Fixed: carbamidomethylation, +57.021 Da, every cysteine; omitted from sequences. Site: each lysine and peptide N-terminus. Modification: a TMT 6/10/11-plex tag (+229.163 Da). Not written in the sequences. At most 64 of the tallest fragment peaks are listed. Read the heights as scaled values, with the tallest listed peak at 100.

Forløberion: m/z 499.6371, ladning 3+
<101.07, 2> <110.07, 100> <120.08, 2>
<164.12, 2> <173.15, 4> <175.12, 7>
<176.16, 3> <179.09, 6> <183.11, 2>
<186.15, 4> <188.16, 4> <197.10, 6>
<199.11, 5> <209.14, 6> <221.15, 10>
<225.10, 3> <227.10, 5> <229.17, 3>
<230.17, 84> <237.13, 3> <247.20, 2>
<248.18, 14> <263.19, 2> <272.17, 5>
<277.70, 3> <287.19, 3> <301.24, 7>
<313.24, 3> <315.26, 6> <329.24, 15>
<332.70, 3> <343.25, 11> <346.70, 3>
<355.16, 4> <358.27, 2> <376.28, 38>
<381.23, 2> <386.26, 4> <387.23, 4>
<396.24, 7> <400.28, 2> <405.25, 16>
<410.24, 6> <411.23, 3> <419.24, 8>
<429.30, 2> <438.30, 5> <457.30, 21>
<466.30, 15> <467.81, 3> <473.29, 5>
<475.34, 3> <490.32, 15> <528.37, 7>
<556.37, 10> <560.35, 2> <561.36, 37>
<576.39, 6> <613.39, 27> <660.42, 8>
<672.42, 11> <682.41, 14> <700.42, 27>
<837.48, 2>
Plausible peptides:
  LNVGSHVANK [99%]
Formula: C60[13C]8H115N17[15N]2O18
Theoretical neutral mass: 1495.8877 Da
Error: +1.2 ppm
Explained intensity: 70%
Precursor neutral mass: 1495.889 Da
Order not fixed by the main ion series: none
Annotation:
  376.28 y1
  490.32 y2
  561.36 y3
  660.42 y4
  343.25 b1
  457.30 b2
  556.37 b3
  613.39 b4
  700.42 b5
  837.48 b6
  419.24 b6++
  358.27 y1-H2O
  473.29 y2-NH3
  682.41 b5-H2O
  410.24 b6-H2O++
  315.26 a1
  429.30 a2
  528.37 a3
  672.42 a5
  197.10 internal SH-CO
  209.14 internal HV-CO
  225.10 internal SH
  237.13 internal HV
  110.07 imm. H
  230.17 whole tag

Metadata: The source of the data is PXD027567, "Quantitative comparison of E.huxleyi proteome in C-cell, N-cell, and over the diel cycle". Sample source (organism): Emiliania huxleyi. Proteins were cut into peptides with trypsin. Instrument = Q Exactive HF; fragmentation = HCD.